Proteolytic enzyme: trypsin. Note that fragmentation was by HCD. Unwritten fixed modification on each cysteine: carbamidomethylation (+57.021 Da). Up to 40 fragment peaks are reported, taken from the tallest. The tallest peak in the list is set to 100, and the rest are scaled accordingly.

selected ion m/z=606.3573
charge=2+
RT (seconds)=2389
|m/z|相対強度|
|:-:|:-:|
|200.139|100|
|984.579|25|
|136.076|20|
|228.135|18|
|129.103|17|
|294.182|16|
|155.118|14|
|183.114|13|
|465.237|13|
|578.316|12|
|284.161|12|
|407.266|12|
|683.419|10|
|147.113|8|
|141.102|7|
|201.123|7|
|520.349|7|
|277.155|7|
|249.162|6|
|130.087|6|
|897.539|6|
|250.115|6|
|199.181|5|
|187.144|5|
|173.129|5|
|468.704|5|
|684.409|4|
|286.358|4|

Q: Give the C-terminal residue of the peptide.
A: Lysine, K.

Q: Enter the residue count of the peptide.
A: Number of residues: 10.

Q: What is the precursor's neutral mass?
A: Neutral mass: 1210.700 Da; formula: (m/z − 1.00728) × 2.

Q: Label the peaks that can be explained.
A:
* 147.11 = y1 +K
* 294.18 = y2 +F
* 407.27 = y3 +I
* 520.35 = y4 +I
* 683.42 = y5 +Y
* 897.54 = y7 +TL
* 984.58 = y8 +S
* 228.14 = b2 +NI
* 129.10 = y1-18
* 130.09 = y1-17
* 277.16 = y2-17
* 200.14 = a2
* 173.13 = int IS-28
* 183.11 = int IS-18
* 201.12 = int IS
* 465.24 = int STLY
* 136.08 = immonium Y

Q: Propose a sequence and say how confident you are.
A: NISTLYIIFK
Reliability: 99%

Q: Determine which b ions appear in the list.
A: b2.

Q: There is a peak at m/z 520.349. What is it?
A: That's y4 at m/z 520.349, in other words the last 4 residues (IIFK), charge 1+.